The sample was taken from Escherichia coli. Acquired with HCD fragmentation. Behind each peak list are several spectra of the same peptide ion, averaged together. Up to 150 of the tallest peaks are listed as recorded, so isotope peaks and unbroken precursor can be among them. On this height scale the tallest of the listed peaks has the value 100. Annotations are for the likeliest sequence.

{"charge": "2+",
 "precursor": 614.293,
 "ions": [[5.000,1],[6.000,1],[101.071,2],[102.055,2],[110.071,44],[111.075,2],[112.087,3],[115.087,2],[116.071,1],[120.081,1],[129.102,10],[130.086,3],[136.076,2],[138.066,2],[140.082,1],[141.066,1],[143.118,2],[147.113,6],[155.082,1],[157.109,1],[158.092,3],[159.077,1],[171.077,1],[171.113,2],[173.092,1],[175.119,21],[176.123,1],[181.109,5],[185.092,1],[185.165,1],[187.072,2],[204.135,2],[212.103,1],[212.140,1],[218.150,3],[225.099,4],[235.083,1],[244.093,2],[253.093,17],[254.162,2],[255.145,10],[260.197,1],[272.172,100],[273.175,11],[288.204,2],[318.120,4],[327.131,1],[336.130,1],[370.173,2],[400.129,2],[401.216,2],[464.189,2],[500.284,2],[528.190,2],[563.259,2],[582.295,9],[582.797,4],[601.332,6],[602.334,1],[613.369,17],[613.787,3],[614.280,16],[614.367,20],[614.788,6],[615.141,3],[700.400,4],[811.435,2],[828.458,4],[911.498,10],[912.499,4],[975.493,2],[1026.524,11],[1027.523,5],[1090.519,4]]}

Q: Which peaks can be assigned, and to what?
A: y(1)+ +R = 175.119, y(2)+ +P = 272.172, y(3)+ +E = 401.216, y(4)+ +V = 500.284, y(5)+ +T = 601.332, y(6)+ +V = 700.400, y(7)+ +Q = 828.458, y(8)+ +M[Oxidation] = 975.493, y(9)+ +D = 1090.519, b(2)+ +HD = 253.093, b(3)+ +M[Oxidation] = 400.129, b(4)+ +Q = 528.190, y(1)-H2O+ = 157.109, y(1)-NH3+ = 158.092, y(2)-H2O+ = 254.162, y(2)-NH3+ = 255.145, y(7)-NH3+ = 811.435, y(8)-CH4SO+ = 911.498, y(9)-CH4SO+ = 1026.524, b(2)-H2O+ = 235.083, b(3)-CH4SO+ = 336.130, b(4)-CH4SO+ = 464.189, b(5)-CH4SO+ = 563.259, a(2)+ = 225.099, prec-CH4SO++ = 582.295, immonium Q = 101.071, immonium E = 102.055, immonium H = 110.071, immonium R-NH3 = 112.087, immonium H isotope = 111.075, y(1)+ isotope = 176.123, y(2)+ isotope = 273.175, prec-CH4SO++ isotope = 582.797, y(5)+ isotope = 602.334, y(8)-CH4SO+ isotope = 912.499, y(9)-CH4SO+ isotope = 1027.523

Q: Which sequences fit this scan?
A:
1. HDM[Oxidation]QVTVEPR, near certain, 99%

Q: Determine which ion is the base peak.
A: The ion y(2)+ accounts for m/z 272.172: the last 2 residues (PR), charge 1+.

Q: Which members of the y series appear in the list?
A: y1, y2, y3, y4, y5, y6, y7, y8 and y9.